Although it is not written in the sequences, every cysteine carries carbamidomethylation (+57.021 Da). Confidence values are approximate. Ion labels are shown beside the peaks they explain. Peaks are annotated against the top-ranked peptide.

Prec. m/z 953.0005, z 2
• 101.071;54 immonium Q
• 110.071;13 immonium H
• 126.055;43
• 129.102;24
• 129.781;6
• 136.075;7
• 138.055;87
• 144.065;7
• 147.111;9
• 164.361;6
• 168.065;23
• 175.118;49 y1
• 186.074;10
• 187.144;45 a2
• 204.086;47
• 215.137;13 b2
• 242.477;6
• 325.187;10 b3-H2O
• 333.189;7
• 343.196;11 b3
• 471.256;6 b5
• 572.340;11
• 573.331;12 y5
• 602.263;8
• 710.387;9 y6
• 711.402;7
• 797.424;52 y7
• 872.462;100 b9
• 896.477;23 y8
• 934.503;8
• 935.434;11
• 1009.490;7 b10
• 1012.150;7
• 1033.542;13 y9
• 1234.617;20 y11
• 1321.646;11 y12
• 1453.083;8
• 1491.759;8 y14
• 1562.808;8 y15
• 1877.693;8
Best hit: TLQAGLSSNHVSHGEVLR, very high, 99%
Chemical formula: C80H133N27O27; Calculated monoisotopic mass: 1903.9864 Da; Precursor mass error: +0.0 ppm; Matched intensity: 57%; Bonds covered: 12 of 17; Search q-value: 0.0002; Protein: Elongator complex protein 1 (ELP1, O95163); Residues: 672-689; Species: Homo sapiens

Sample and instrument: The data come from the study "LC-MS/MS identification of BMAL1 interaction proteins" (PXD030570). Material from Homo sapiens was analysed. Protease for the digest: trypsin. These are HCD spectra acquired on Q Exactive.